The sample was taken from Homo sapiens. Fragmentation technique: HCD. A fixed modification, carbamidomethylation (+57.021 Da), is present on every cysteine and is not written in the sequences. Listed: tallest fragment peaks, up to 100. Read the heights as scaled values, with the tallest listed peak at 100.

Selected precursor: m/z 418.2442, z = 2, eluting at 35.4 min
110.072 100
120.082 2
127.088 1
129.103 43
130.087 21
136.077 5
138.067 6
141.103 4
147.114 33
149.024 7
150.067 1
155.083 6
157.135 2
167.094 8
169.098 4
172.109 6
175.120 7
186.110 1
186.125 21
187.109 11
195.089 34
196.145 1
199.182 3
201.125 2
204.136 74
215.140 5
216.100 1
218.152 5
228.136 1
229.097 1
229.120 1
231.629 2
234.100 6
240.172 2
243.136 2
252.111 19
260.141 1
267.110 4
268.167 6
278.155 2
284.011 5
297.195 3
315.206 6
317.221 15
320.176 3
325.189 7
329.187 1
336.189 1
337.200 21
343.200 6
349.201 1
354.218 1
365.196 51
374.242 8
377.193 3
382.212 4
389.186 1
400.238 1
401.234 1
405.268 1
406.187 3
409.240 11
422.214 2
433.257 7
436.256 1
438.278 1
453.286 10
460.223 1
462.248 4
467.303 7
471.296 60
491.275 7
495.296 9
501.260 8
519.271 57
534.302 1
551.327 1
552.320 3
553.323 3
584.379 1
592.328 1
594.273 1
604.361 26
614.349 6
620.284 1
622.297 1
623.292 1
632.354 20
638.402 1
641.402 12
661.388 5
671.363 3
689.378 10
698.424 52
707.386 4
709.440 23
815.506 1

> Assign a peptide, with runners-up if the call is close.
1. HGGLPGLGK	0.99

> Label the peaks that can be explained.
147.114 = y1+, 204.136 = y2+, 317.221 = y3+, 374.242 = y4+, 471.296 = y5+, 584.379 = y6+, 641.402 = y7+, 698.424 = y8+, 195.089 = b2+, 252.111 = b3+, 365.196 = b4+, 462.248 = b5+, 231.629 = b5++, 519.271 = b6+, 260.141 = b6++, 632.354 = b7+, 689.378 = b8+, 129.103 = y1-H2O+, 130.087 = y1-NH3+, 186.125 = y2-H2O+, 187.109 = y2-NH3+, 234.100 = b3-H2O+, 501.260 = b6-H2O+, 614.349 = b7-H2O+, 671.363 = b8-H2O+, 336.189 = b8-H2O++, 167.094 = a2+, 337.200 = a4+, 491.275 = a6+, 604.361 = a7+, 409.240 = precursor-H2O++, 127.088 = int. PG-CO, 155.083 = int. PG, 228.136 = int. GGL, 268.167 = int. GLP, 325.189 = int. GGLP, 110.072 = immonium H

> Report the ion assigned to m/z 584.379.
The ion y6+ gives the peak at m/z 584.379; it corresponds to the last 6 residues (LPGLGK), charge 1+.

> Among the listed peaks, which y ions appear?
y1, y2, y3, y4, y5, y6, y7 and y8.

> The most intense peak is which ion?
Peak m/z 110.072 -> immonium H: the immonium ion of histidine.

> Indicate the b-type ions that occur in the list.
b2, b3, b4, b5, b6, b7 and b8.